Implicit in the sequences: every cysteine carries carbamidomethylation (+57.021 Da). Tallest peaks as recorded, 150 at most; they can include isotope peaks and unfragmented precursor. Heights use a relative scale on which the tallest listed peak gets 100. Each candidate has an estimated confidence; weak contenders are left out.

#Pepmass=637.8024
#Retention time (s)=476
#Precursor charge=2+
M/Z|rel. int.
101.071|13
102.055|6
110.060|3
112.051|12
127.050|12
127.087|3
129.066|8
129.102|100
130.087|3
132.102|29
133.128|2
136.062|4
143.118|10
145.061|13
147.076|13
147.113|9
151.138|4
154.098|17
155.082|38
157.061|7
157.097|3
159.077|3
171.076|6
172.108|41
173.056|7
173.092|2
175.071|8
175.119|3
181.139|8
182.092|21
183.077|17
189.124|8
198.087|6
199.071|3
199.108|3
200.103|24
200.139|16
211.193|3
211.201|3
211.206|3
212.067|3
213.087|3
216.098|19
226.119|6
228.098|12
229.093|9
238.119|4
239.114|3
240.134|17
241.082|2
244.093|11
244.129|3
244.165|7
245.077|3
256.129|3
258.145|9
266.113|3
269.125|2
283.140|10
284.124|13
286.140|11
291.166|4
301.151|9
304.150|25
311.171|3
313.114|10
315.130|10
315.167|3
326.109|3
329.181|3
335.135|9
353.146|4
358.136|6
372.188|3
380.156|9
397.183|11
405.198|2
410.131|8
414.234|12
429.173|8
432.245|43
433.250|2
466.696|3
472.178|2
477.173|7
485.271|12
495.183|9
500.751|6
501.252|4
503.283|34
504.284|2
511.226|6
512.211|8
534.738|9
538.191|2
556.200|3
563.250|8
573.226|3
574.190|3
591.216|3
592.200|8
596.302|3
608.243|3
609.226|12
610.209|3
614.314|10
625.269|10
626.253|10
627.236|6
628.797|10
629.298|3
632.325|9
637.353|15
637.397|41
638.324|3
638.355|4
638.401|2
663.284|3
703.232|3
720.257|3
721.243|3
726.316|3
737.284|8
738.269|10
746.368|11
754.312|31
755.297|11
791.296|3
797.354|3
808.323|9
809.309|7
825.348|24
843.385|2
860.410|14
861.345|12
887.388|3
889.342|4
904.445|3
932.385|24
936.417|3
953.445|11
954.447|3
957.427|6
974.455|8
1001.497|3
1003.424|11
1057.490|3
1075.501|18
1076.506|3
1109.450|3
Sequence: QATNNNEAKN[Deamidated]GI [very strong, 99%]
Error: +0.3 ppm
Share of listed intensity explained: 53%
Bonds covered: 10 of 11
From protein: Retinol dehydrogenase 10 (RDH10, Q8IZV5)
Residues: 330-341
Assignments: 101.071 = a1 | 102.055 = imm(E) | 132.102 = y1 | 145.061 = int N[Deamidated]G-CO | 155.082 = int AT-H2O | 172.108 = a2 | 173.056 = int N[Deamidated]G | 173.092 = int AT | 182.092 = b2-H2O | 183.077 = b2-NH3 | 189.124 = y2 | 198.087 = int TN-H2O | 200.103 = b2 | 200.139 = int AK | 216.098 = int TN | 229.093 = int NN | 244.093 = int NE | 244.129 = int KN[Deamidated] | 283.140 = b3-H2O | 284.124 = b3-NH3 | 286.140 = y3-H2O | 301.151 = b3 | 304.150 = y3 | 311.171 = int EAK-H2O | 315.130 = int NEA | 315.167 = int AKN[Deamidated] | 329.181 = int EAK | 358.136 = int NNE | 372.188 = int AKN[Deamidated]G | 397.183 = b4-H2O | 414.234 = y4-H2O | 429.173 = int NNEA | 432.245 = y4 | 433.250 = y4 13C | 472.178 = int NNNE | 503.283 = y5 | 504.284 = y5 13C | 511.226 = b5-H2O | 512.211 = b5-NH3 | 534.738 = b10-H2O^2 | 563.250 = b11-H2O^2 | 614.314 = y6-H2O | 625.269 = b6-H2O | 626.253 = b6-NH3 | 628.797 = precursor-H2O^2 | 629.298 = precursor-H2O^2 13C | 632.325 = y6 | 746.368 = y7 | 754.312 = b7-H2O | 755.297 = b7-NH3 | 825.348 = b8-H2O | 843.385 = y8-NH3 | 860.410 = y8 | 953.445 = b9-H2O | 954.447 = b9-H2O 13C | 957.427 = y9-NH3 | 974.455 = y9 | 1057.490 = y10-H2O | 1075.501 = y10 | 1076.506 = y10 13C

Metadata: Species of origin: Homo sapiens. Recorded for this sample: material: T lymphocyte nuclei; silac mix: resting vs IL-2 stimulated 5 min. Acquired with HCD fragmentation.